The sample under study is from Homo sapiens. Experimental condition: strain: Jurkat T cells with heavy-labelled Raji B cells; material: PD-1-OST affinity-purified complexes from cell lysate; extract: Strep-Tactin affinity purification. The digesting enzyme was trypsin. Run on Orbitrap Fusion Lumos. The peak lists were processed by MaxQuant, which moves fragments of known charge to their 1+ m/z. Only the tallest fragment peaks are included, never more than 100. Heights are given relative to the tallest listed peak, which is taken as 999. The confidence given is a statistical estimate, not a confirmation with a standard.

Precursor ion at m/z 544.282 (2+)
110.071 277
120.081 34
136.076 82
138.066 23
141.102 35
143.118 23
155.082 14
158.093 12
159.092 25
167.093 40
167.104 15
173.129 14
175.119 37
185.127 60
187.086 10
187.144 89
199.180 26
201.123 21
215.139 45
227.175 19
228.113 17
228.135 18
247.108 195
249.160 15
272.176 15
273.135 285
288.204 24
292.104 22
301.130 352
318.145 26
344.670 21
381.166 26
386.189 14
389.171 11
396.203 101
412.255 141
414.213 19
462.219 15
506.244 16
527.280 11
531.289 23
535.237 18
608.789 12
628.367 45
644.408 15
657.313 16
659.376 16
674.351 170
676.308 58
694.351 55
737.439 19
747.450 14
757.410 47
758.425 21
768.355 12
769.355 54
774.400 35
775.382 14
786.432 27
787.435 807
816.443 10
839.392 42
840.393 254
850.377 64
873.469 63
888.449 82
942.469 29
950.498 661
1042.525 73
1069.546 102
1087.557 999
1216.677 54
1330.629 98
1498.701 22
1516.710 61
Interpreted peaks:
ion	m/z
parent	1087.56
y6	787.44
y7	950.50
b2	301.13
a2	273.14
immonium H	110.07
y5	674.35
y3	412.26
b3-H2O	396.20
immonium Y	136.08
y1	185.13
b5	676.31
immonium F	120.08
b3	414.21
VQ internal	228.14
b6	775.38
y4	527.28
Candidates, best first:
* HYLFDVQR(+10)	very high, 99%
PTMs: a heavy SILAC label on R8; Formula: C44[13C]6H72N10[15N]4O13; Calculated monoisotopic mass: 1086.5486 Da; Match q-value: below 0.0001; Protein: ATP synthase peripheral stalk subunit b, mitochondrial (ATP5PB, P24539); Protein positions: 164-171; Organism: Homo sapiens; Precursor neutral mass: 1086.549 Da